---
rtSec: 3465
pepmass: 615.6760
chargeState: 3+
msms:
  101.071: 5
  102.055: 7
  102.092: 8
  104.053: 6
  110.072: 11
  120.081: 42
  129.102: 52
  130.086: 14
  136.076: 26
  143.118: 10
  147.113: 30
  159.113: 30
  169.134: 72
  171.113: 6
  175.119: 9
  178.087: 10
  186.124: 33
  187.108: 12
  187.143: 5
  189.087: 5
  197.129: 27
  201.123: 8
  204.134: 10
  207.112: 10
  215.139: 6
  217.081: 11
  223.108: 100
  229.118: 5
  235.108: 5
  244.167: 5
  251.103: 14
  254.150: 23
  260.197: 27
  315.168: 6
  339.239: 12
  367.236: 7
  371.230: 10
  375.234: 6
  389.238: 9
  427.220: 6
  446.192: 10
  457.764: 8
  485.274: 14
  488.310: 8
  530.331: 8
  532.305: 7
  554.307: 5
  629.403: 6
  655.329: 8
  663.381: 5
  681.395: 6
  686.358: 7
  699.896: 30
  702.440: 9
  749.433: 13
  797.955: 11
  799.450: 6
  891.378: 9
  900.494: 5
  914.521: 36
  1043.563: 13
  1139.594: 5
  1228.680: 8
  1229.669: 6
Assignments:
147.113,y1 +K
260.197,y2 +I
389.238,y3 +E
488.310,y4 +V
702.440,y6 +TL
914.521,y8 +PD
457.764,y8^2+
1043.563,y9 +E
1228.680,y11 +GK
699.896,y13^2+ +GI
749.433,y14^2+ +V
797.955,y15^2+ +P
532.305,y15^3+
251.103,b2 +SY
129.102,y1-H2O
130.086,y1-NH3
371.230,y3-H2O
799.450,y7-H2O
223.108,a2
254.150,internal-PVG
315.168,internal-GKE
367.236,internal-PVGI
427.220,internal-PDTL
655.329,internal-PDTLVE
102.055,imm(E)
136.076,imm(Y)
Proposed peptide: SYPVGIGKEPDTLVEIK
Match probability: 0.90
PTMs: none
Elemental formula: C84H137N19O27
Precursor error: +7.1 ppm
Observed mass: 1844.006 Da
Residues whose order the peaks leave open: S1-Y2, G5-I6, G7-K8, P10-D11, T12-L13

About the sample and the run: Sample: Drosophila melanogaster. Enzyme used for proteolysis: trypsin. The mass spectrometer used was Q Exactive, with HCD as the fragmentation method.